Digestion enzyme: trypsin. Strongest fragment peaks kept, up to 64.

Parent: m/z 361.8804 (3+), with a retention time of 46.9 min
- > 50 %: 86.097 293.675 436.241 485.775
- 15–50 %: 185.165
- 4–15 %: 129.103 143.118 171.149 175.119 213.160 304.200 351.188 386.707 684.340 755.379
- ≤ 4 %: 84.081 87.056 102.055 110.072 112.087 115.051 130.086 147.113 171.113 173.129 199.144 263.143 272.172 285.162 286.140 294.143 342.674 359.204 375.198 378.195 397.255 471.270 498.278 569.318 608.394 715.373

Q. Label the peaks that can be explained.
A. 436.241 is y8^2; 86.097 is Imm-L/I; 293.675 is y5^2; 485.775 is y9^2; 185.165 is a2; 213.160 is b2; 386.707 is y7^2; 755.379 is y7-NH3; 351.188 is y6^2; 171.149 is int(VV-CO); 143.118 is int(VA-CO); 175.119 is y1; 684.340 is y6-NH3; 171.113 is int(VA); 359.204 is y3; 199.144 is int(VV); 112.087 is Imm-R-NH3; 286.140 is int(VAD); 498.278 is y4-NH3; 378.195 is y7-NH3^2; 342.674 is y6-NH3^2; 285.162 is y5-NH3^2; 272.172 is y2

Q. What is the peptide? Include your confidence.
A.
  IVVADARSPR | 99%

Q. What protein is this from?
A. Small ribosomal subunit protein bS16 (rpsP, P66439), residues 20 to 29.

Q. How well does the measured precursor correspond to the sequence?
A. The calculated m/z equals 361.8805; accordingly, the error equals -0.2 ppm.

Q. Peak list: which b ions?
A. b2.